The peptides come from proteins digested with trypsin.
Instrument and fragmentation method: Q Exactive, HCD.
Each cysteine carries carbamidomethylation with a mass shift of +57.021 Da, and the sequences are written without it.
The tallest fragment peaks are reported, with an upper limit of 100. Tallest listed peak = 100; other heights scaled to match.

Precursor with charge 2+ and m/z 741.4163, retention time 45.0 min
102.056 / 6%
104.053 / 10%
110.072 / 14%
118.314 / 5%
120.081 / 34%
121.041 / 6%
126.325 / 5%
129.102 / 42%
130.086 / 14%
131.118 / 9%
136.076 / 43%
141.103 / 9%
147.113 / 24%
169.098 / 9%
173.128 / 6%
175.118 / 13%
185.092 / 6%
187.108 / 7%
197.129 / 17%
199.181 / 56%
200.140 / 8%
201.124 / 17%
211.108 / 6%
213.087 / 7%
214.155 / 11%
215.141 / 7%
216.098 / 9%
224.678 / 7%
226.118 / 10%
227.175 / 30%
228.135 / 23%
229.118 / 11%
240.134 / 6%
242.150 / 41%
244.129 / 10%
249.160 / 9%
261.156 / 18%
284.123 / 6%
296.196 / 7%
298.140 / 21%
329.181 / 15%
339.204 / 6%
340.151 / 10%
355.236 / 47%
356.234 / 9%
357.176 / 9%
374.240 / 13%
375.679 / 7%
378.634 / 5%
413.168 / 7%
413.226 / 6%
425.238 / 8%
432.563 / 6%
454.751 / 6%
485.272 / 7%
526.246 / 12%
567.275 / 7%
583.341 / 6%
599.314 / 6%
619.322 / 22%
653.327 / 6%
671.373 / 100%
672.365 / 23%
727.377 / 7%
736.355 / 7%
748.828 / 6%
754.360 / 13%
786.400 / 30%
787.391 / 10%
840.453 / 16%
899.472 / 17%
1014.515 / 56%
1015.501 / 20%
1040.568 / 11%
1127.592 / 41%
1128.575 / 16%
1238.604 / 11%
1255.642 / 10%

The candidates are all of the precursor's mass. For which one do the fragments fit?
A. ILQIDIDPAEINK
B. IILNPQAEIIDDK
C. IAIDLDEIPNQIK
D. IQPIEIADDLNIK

Pick A, ILQIDIDPAEINK. A count of matched b and y ions gives 12 for A, 3 for B, 1 for C and 4 for D.

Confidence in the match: 99%
Fragment annotation:
immonium E: 102.06
y_1-H2O: 129.10
y_1-NH3: 130.09
internal-PA-CO: 141.10
y_1: 147.11
internal-PA: 169.10
internal-DP-CO: 185.09
a_2: 199.18
internal-IN-CO: 200.14
internal-ID-CO: 201.12
internal-DP: 213.09
internal-LQ-CO: 214.16
b_2: 227.18
internal-IN: 228.14
internal-ID: 229.12
internal-LQ: 242.15
y_2-NH3: 244.13
y_2: 261.16
internal-DPA: 284.12
internal-PAE: 298.14
b_3: 355.24
internal-QID: 357.18
y_3: 374.24
internal-DPAE: 413.17
y_4-H2O: 485.27
b_5: 583.34
y_11-H2O^2: 619.32
y_6: 671.37
y_7: 786.40
y_8: 899.47
y_9: 1014.52
y_10: 1127.59
y_11: 1255.64